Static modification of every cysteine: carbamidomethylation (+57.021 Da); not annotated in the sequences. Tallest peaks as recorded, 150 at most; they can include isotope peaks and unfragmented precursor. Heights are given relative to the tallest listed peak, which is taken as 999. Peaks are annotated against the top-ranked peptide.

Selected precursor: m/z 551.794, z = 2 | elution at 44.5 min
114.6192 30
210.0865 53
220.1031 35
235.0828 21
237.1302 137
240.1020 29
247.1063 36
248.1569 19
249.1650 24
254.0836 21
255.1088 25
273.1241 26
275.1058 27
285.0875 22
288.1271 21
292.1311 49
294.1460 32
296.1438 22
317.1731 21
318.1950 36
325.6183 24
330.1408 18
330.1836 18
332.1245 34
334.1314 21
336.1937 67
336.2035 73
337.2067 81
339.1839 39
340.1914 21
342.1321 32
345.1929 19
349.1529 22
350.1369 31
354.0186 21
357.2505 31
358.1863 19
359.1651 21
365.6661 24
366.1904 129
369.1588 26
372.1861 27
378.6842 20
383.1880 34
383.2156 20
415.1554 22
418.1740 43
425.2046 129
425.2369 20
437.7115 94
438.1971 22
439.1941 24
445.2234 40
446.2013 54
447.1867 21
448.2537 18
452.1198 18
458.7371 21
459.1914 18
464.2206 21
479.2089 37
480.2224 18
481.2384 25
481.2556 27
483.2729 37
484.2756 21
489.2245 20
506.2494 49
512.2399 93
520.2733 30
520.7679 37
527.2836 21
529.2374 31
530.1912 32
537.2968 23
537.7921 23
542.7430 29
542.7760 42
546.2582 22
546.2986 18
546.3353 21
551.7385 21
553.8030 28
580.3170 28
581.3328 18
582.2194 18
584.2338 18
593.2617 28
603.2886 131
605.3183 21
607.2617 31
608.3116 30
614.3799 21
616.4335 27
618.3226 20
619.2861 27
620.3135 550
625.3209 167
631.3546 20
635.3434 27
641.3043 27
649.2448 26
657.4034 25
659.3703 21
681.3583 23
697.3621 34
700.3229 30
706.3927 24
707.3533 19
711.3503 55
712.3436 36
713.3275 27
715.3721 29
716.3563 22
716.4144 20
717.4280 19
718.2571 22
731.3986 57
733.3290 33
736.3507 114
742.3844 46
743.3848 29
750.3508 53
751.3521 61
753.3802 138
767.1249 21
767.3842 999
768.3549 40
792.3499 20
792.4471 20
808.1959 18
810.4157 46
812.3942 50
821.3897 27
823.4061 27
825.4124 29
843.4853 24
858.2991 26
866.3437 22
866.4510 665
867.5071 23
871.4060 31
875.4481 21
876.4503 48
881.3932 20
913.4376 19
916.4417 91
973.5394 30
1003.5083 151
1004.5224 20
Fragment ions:
y5: 620.3135
y6 +F: 767.3842
y7 +V: 866.4510
y8 +H: 1003.5083
b2 +VH: 237.1302
b3 +V: 336.2035
b4 +F: 483.2729
b5 +P: 580.3170
y5-NH3: 603.2886
y6-NH3: 750.3508
b3-H2O: 318.1950
int(YAN): 349.1529
int(PYAN): 446.2013
int(HVFP): 481.2556
b4 M+1: 484.2756
Peptide: VHVFPYANR (very high)
Matched intensity: 40% | Bonds covered: 5 of 8 | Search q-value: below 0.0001 | From protein: D-arabinono-1,4-lactone oxidase (alo1, Q9HDX8) | Protein positions: 227-235 | Protein's organism: Schizosaccharomyces pombe | Residues the ladder does not order: Y6-R9
Likely co-fragmented peptide: GEYQLSYDK, 2+, precursor 551.75. Ions: b3 350.1369, y3 425.2046, y5 625.3209, y6 753.3802, y7 916.4417

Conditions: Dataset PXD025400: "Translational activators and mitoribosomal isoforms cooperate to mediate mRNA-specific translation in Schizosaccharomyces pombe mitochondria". Sample origin: Schizosaccharomyces pombe 927. Anti-cMyc immunoprecipitation from mitochondria (Mg2+), short SDS-PAGE migration, Coomassie staining, in-gel trypsin digestion; nanoElute C18 Aurora column 100 min gradient, timsTOF Pro PASEF DDA, m/z 100-1700. Conditions of this sample: material: mitochondria; extract: anti-cMyc immunoprecipitate. Cleaved with trypsin. The experiment used timsTOF Pro as its mass spectrometer.